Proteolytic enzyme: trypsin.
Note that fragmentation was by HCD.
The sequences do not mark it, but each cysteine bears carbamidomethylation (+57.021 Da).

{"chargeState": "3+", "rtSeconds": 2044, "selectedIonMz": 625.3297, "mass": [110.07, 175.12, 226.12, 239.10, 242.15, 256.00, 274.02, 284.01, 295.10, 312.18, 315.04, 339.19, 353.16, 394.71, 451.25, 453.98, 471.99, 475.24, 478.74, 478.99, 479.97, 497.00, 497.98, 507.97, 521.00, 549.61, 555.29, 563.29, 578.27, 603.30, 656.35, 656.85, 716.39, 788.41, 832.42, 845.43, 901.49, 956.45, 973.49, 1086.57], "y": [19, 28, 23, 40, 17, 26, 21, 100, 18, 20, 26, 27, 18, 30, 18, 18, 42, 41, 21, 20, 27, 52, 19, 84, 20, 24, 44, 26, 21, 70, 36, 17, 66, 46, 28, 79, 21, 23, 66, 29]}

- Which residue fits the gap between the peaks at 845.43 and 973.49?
  Gap of 128.06 observed, consistent with residue mass 128.06 for glutamine (Q).

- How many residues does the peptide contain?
  Peptide length = 15 residues.

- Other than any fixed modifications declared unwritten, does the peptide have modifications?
  Nope.

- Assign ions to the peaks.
  * 175.12 = y1 +R
* 312.18 = y2 +H
* 475.24 = y3 +Y
* 603.30 = y4 +Q
* 716.39 = y5 +L
* 845.43 = y6 +E
* 973.49 = y7 +Q
* 1086.57 = y8 +L
* 656.35 = y10²⁺ +PQ
* 832.42 = y13²⁺ +HSQ
* 555.29 = y13³⁺
* 563.29 = b5
* 788.41 = b7 +PQ
* 394.71 = b7²⁺
* 901.49 = b8 +L
* 451.25 = b8²⁺
* 956.45 = y7-NH3
* 478.74 = y7-NH3²⁺
* 226.12 = int QP
* 242.15 = int QL
* 353.16 = int HSQ
* 110.07 = Imm-H

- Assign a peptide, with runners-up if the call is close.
  LPHSQPQLQELQYHR, confident